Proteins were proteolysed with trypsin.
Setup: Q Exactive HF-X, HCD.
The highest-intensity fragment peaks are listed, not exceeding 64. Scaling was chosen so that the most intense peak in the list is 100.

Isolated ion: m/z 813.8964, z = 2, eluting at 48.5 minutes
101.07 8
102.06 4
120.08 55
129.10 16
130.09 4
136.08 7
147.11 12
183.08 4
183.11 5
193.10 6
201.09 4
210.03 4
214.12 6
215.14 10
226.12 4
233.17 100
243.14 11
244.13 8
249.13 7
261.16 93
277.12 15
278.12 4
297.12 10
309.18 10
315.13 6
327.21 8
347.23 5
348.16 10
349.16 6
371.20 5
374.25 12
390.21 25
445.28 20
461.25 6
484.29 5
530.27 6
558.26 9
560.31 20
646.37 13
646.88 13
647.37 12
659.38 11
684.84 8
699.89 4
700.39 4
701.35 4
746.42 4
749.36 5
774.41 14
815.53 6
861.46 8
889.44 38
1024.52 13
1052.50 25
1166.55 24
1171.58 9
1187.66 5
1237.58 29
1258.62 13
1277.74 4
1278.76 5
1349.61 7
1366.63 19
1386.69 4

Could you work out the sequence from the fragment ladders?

Precursor (2+) at m/z 813.8964: neutral mass 1625.778 Da.

Reading the y ions from the C-terminus, with water plus a proton (19.018) as the start:
y1 147.11: +128.09 = K
y3 374.25: +227.14 = possibly A + R, or L/I + N, or Q + V (order not shown)
y4 445.28: +71.03 = A
y5 560.31: +115.03 = D
y6 659.38: +99.07 = V
y7 774.41: +115.03 = D
y8 889.44: +115.03 = D
y9 1052.50: +163.06 = Y
y10 1166.55: +114.05 = N
y11 1237.58: +71.03 = A
Remainder from the last y ion to MH+: 389.21 = a gap (residues unknown)

b series, read from the N-terminus, starting from a proton (1.007):
b2 261.16: +260.15 = possibly F + L/I (order not shown)
b3 390.21: +129.05 = E
b4 461.25: +71.04 = A
b ion 1366.63: +905.38 = a gap (residues unknown)
Beyond the last b ion, up to the whole peptide (MH+, less water): 242.14 = possibly E + L/I, or K + N (order not shown)

b 1366.63 plus y 374.25 differs from the neutral mass plus two protons by 113.09 = L/I
b 1366.63 plus y 147.11 differs from the neutral mass plus two protons by 114.05 = N

So far the sequence reads {260.15}EANYDDVDALNK, with masses in place of the unread parts. L = Leu or Ile.

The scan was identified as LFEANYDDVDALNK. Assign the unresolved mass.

The gap of 260.15 is LF, calculated 260.152.
Peptide mass: 1625.757 Da (calculated).

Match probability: 99%
Assignments: y1 = 147.11 | y3 = 374.25 | y4 = 445.28 | y5 = 560.31 | y6 = 659.38 | y7 = 774.41 | y8 = 889.44 | y9 = 1052.50 | y10 = 1166.55 | y11 = 1237.58 | b2 = 261.16 | b3 = 390.21 | b4 = 461.25 | b12 = 1366.63 | y1-H2O = 129.10 | y1-NH3 = 130.09 | y2-NH3 = 244.13 | b5-NH3 = 558.26 | b12-NH3 = 1349.61 | a2 = 233.17 | internal EA-H2O = 183.08 | internal EA = 201.09 | internal FE-CO = 249.13 | internal FE = 277.12 | internal EAN-H2O = 297.12 | internal EAN = 315.13 | internal FEA = 348.16 | internal ANY = 349.16 | immonium E = 102.06 | immonium F = 120.08 | immonium Y = 136.08